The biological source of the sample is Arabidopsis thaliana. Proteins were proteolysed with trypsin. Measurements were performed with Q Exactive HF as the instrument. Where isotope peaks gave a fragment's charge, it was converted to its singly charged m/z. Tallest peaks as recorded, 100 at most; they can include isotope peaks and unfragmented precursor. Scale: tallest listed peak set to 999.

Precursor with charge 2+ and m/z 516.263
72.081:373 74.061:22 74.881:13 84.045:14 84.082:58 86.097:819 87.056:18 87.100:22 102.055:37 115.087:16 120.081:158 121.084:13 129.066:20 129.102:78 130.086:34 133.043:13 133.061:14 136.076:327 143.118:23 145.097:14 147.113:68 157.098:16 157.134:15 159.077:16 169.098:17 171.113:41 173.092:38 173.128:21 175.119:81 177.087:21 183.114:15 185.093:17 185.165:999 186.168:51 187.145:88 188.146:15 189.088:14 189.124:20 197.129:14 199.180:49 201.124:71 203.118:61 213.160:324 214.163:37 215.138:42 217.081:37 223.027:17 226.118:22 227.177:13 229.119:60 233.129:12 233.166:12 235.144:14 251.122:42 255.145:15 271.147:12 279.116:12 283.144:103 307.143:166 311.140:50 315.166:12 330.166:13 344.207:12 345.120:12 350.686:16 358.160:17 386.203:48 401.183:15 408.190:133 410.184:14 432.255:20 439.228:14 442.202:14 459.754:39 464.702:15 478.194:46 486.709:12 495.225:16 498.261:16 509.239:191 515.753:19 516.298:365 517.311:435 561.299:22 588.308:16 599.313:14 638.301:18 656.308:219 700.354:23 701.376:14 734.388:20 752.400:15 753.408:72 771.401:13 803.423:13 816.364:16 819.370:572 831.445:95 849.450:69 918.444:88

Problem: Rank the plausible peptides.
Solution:
1. LVYFTTC(cam)K [very strong]

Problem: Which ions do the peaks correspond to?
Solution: 185.165 (a2); 86.097 (L/I immonium); 819.370 (y6); 72.081 (V immonium); 136.076 (Y immonium); 213.160 (b2); 656.308 (y5); 509.239 (y4); 307.143 (y2); 120.081 (F immonium); 408.190 (y3); 283.144 (int YF-CO); 918.444 (y7); 129.102 (y1-H2O); 147.113 (y1); 84.082 (K-NH3 immonium); 186.168 (a2 isotope); 311.140 (int YF); 214.163 (b2 isotope); 130.086 (y1-NH3); 87.100 (L/I immonium isotope); 74.061 (T immonium); 638.301 (y5-H2O); 401.183 (y6-H2O(2+)); 410.184 (y6(2+)); 121.084 (F immonium isotope); 133.043 (C(cam) immonium)

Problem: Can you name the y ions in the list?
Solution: y1, y2, y3, y4, y5, y6 and y7.

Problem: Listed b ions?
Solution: b2.

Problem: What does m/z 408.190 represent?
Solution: The peak at m/z 408.190 is assigned to y3, which represents the last 3 residues (TCK), charge 1+.